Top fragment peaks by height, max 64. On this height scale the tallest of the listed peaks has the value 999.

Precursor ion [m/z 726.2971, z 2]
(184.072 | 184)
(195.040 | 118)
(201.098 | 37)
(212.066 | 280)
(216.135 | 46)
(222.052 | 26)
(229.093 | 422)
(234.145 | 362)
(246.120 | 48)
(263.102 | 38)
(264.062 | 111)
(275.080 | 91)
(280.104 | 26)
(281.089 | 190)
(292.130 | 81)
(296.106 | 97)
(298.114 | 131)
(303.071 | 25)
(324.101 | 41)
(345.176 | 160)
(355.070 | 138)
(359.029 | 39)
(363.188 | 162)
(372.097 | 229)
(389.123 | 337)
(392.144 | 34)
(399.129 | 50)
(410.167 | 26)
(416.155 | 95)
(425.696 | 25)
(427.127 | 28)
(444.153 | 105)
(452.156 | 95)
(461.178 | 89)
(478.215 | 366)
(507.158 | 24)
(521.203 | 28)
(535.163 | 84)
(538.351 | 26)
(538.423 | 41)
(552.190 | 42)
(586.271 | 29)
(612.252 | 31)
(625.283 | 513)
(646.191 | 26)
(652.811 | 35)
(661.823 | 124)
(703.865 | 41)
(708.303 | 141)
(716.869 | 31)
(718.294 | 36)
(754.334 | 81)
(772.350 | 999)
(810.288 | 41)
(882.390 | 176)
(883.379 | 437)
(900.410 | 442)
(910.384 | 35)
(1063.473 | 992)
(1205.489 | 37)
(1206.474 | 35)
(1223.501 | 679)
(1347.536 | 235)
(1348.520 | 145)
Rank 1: NNC[+57.0215]YQFFDESK
Confidence in the match: near certain, 99%
Elemental formula: C63H86N16O22S | Calculated monoisotopic mass: 1450.5823 Da | Protein match: NKG2-D type II integral membrane protein (KLRK1, P26718) | Position in protein: 108-118 | Taxon: Homo sapiens | Neutral mass: 1450.580 Da | Order not shown by the fragments: S10-K11
Matched peaks: 201.098 = a2, 212.066 = b2-NH3, 216.135 = y2-H2O, 229.093 = b2, 234.145 = y2, 263.102 = int FD, 275.080 = int NC[+57.0215], 292.130 = int YQ, 296.106 = int C[+57.0215]Y-CO, 324.101 = int C[+57.0215]Y, 345.176 = y3-H2O, 363.188 = y3, 372.097 = b3-NH3, 389.123 = b3, 392.144 = int FDE, 452.156 = int C[+57.0215]YQ, 478.215 = y4, 535.163 = b4-NH3, 552.190 = b4, 612.252 = y9^2+, 625.283 = y5, 754.334 = y6-H2O, 772.350 = y6, 810.288 = b6-NH3, 882.390 = y7-H2O, 883.379 = y7-NH3, 900.410 = y7, 1063.473 = y8, 1205.489 = y9-H2O, 1206.474 = y9-NH3, 1223.501 = y9

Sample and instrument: organism=Homo sapiens. Sample details: material: exosomes (extracellular vesicles) from AML blasts; clinical group: acute myeloid leukemia; method: LC-MS/MS, Q Exactive. Proteins were subjected to digestion with trypsin. Fragmentation | HCD.